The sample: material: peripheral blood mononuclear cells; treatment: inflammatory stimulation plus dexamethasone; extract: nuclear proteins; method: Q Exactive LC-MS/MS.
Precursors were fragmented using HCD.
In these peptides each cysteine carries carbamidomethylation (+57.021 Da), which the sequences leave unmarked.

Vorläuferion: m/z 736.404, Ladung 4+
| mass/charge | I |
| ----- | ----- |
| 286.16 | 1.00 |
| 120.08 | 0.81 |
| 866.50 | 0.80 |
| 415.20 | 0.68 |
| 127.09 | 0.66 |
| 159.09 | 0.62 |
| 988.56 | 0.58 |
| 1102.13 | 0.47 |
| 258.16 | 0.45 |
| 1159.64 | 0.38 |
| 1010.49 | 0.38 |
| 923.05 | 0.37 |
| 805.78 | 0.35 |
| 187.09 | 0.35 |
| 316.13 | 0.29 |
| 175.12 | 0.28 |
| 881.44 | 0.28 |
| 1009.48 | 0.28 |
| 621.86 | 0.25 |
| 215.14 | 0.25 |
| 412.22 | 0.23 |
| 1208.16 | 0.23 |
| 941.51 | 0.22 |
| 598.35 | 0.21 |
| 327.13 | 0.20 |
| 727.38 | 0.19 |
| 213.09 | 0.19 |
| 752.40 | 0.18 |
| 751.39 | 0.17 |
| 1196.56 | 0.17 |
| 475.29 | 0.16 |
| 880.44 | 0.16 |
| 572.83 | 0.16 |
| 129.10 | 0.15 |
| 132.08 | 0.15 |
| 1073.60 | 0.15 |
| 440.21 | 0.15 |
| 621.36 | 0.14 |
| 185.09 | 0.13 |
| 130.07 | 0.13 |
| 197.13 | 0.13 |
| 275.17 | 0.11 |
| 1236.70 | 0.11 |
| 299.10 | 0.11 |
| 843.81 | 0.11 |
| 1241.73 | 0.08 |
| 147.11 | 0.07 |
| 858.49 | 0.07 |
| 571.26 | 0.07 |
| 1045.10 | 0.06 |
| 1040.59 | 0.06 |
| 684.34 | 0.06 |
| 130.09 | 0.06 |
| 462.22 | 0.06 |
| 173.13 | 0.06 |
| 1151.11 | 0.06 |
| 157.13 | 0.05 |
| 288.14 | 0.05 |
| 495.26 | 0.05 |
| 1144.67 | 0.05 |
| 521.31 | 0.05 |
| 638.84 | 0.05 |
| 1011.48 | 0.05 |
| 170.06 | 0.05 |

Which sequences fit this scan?
VWEIPDGGLMLPLREPVVTLEGHTKR
Estimated probability: 99%
Alternative assignments: -

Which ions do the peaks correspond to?
286.16: b2; 866.50: y15²⁺; 415.20: b3; 159.09: imm(W); 988.56: y17²⁺; 1102.13: y20²⁺; 258.16: a2; 1159.64: y21²⁺; 923.05: y16²⁺; 805.78: y22³⁺; 316.13: WE internal; 175.12: y1; 215.14: TL internal; 412.22: y7-NH3²⁺; 1208.16: y22²⁺; 941.51: y8; 598.35: y5; 327.13: PDGG internal; 727.38: y6; 213.09: PD internal; 1073.60: y19²⁺; 440.21: PDGGL internal; 185.09: PD-CO internal; 197.13: PV internal; 1236.70: y11; 571.26: PDGGLM internal; 1045.10: y18²⁺; 1040.59: y9; 1151.11: y21-NH3²⁺; 288.14: WE-CO internal

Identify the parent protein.
Coronin-1A (CORO1A, P31146), residues 108 to 133.